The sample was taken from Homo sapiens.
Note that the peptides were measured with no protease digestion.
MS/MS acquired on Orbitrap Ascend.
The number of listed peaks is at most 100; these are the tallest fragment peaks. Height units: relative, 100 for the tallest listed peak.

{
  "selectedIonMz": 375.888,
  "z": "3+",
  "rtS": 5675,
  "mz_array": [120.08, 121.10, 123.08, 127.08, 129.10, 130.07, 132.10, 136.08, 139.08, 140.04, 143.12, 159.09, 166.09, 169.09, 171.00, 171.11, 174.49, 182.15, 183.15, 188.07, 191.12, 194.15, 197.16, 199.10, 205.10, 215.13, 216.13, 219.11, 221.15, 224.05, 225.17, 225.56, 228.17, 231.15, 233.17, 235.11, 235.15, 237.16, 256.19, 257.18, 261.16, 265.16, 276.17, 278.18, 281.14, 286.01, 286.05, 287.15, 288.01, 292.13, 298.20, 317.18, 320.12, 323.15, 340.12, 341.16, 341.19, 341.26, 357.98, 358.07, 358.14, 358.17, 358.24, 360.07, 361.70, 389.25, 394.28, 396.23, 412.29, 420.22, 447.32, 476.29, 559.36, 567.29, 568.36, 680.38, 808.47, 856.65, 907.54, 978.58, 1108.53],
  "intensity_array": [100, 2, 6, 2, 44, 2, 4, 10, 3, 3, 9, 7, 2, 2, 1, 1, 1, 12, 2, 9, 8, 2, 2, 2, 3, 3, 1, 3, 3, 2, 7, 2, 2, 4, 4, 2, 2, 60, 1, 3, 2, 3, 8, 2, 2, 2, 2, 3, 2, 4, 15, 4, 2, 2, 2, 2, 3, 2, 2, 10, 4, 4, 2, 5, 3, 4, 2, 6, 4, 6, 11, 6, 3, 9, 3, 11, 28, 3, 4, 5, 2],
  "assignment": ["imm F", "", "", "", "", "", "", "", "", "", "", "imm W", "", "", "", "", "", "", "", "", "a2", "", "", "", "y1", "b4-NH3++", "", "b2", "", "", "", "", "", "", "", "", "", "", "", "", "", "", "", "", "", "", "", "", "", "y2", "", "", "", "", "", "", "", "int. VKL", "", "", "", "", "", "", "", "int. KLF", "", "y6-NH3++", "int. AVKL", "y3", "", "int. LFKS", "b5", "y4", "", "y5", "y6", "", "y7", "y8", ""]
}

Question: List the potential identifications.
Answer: FAVKLFKSW (0.99)